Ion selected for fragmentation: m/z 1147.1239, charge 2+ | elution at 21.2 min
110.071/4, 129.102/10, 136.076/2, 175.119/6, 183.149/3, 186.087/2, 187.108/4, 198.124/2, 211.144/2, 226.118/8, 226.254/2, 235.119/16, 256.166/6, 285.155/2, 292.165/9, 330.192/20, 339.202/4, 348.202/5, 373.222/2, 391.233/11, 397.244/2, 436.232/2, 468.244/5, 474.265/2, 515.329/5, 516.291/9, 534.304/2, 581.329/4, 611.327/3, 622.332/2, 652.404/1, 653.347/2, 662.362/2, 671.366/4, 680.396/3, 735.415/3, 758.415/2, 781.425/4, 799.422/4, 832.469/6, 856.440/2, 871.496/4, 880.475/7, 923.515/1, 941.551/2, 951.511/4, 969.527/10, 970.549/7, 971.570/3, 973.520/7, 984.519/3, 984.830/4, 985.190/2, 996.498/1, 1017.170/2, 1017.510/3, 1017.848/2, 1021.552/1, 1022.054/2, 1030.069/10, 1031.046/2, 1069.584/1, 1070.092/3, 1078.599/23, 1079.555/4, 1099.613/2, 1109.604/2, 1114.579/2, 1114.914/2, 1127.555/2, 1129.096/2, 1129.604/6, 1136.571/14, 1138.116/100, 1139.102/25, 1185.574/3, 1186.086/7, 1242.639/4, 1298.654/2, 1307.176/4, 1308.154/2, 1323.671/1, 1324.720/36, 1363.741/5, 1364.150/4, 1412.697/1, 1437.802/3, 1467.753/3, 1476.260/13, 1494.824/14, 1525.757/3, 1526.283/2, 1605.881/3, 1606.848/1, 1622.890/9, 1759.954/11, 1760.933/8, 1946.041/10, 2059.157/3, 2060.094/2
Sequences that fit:
#1 HPIK[Carboxymethyl]HQGLPQEVLNENLLR (leaning, 75%)
#2 anything else (doubtful, 25%)
What each peak is:
1138.116,prec-H2O++
1324.720,y11
1078.599,y18++
330.192,b3-H2O
235.119,b2
1494.824,y13
1759.954,y15
1030.069,y17++
969.527,b8
1946.041,y16
516.291,b4-H2O
1622.890,y14
226.118,int. PQ
973.520,y16++
880.475,y15++
175.119,y1
468.244,int. LPQE
348.202,b3
515.329,y4
951.511,b8-H2O
799.422,b6
671.366,b5
871.496,y7
110.071,imm. H
339.202,int. LPQ
1437.802,y12
1070.092,y18-NH3++
183.149,int. PI-CO
662.362,int. PIK[Carboxymethyl]HQ
653.347,b5-H2O
534.304,b4
397.244,int. PIK[Carboxymethyl]
186.087,int. QG
1099.613,y9
758.415,y6
436.232,int. HQGL
1022.054,y17-NH3++ M+1
211.144,int. PI
856.440,b7
198.124,int. PQ-CO
1323.671,b11
1021.552,y17-NH3++
1069.584,y18-H2O++

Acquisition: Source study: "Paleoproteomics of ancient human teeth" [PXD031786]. The sample is from Homo sapiens. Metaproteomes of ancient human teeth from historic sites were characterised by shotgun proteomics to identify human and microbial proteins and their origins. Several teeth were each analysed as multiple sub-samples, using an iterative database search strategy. Sample details: material: ancient tooth. Proteins were digested with trypsin. Instrument = Orbitrap Exploris 480.